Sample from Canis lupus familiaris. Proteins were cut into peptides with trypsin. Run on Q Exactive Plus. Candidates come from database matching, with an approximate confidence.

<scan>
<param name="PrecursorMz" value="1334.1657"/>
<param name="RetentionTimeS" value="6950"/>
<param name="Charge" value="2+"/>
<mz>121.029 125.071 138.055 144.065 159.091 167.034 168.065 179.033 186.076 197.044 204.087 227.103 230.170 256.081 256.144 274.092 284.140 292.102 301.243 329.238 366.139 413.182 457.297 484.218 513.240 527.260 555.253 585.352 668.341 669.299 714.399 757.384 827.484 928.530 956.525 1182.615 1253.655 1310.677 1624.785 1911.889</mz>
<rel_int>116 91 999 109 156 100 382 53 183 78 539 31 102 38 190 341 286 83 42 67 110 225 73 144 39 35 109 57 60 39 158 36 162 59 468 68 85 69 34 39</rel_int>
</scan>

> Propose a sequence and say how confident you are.
[TMT6plex]-VQQELEPEAGWQTGQPWEAALA
Confidence: very strong, 99%

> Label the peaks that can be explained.
m/z 757.384: y(7)
m/z 329.238: b(1)
m/z 457.297: b(2)
m/z 585.352: b(3)
m/z 714.399: b(4)
m/z 827.484: b(5)
m/z 956.525: b(6)
m/z 1182.615: b(8)
m/z 1253.655: b(9)
m/z 1310.677: b(10)
m/z 301.243: a(1)
m/z 928.530: a(6)
m/z 413.182: int PWE
m/z 484.218: int PWEA
m/z 555.253: int PWEAA
m/z 668.341: int PWEAAL
m/z 669.299: int PEAGWQ
m/z 159.091: W immonium
m/z 230.170: cleaved tag

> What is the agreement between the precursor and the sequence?
Since the calculated m/z is 1334.1662, the error works out to -0.4 ppm.

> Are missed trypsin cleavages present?
None were missed.

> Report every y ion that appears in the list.
y7.

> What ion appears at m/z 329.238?
At m/z 329.238 the ion is b(1), which denotes the first residue (V), charge 1+.